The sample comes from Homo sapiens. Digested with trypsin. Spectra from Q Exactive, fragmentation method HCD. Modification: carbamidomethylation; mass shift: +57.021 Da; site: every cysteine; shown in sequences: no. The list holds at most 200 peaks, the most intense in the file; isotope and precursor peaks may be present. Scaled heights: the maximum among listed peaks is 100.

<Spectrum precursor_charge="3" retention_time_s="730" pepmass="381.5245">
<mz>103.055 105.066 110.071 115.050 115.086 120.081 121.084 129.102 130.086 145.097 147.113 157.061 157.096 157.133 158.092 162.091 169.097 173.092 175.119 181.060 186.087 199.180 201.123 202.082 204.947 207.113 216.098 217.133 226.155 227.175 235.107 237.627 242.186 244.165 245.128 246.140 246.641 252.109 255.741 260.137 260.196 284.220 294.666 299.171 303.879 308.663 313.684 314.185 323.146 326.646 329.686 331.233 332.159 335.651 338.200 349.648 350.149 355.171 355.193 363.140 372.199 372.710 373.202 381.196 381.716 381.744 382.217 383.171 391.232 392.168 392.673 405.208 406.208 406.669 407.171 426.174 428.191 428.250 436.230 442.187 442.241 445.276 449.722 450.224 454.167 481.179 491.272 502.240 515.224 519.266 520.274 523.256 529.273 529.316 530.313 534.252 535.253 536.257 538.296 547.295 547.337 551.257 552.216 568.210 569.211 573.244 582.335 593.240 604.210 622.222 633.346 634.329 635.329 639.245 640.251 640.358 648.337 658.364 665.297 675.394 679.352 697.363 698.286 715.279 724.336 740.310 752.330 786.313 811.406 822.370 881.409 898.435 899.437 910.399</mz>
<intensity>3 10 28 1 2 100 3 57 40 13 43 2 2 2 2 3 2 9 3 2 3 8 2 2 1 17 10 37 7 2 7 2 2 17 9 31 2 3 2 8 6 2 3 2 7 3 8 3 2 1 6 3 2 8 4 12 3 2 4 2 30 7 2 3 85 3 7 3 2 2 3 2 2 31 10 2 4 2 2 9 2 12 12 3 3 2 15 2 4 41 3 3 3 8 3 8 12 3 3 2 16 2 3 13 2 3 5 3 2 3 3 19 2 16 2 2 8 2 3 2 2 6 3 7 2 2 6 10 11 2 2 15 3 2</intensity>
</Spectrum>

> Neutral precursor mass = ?
M = (m/z − 1.00728) × 3 = 1141.552 Da.

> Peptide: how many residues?
A total of 10 residues.

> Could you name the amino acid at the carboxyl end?
Lysine, i.e. K.

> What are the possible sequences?
  PFSNS[+27.9949]HNALK	90%

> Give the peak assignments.
110.071 imm(H), 120.081 imm(F), 121.084 imm(F) isotope, 129.102 y1-H2O, 130.086 y1-NH3, 147.113 y1, 158.092 NA-CO internal, 186.087 NA internal, 202.082 SN internal, 207.113 FS-CO internal, 217.133 a2, 235.107 FS internal, 242.186 y2-H2O, 245.128 b2, 252.109 HN internal, 260.196 y2, 299.171 NAL internal, 323.146 HNA internal, 331.233 y3, 332.159 b3, 349.648 b6 2+, 350.149 b6 2+ isotope, 406.208 y7 2+, 406.669 b7 2+, 407.171 b7 2+ isotope, 428.191 b4-H2O, 428.250 y4-NH3, 436.230 HNAL internal, 442.187 b8 2+, 445.276 y4, 449.722 y8 2+, 450.224 y8 2+ isotope, 454.167 SNS[+27.9949]H internal, 481.179 NS[+27.9949]HN internal, 523.256 y9 2+, 582.335 y5, 679.352 y6-H2O, 697.363 y6, 698.286 b6, 811.406 y7, 881.409 y8-NH3, 898.435 y8, 899.437 y8 isotope

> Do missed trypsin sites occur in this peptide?
No missed cleavages.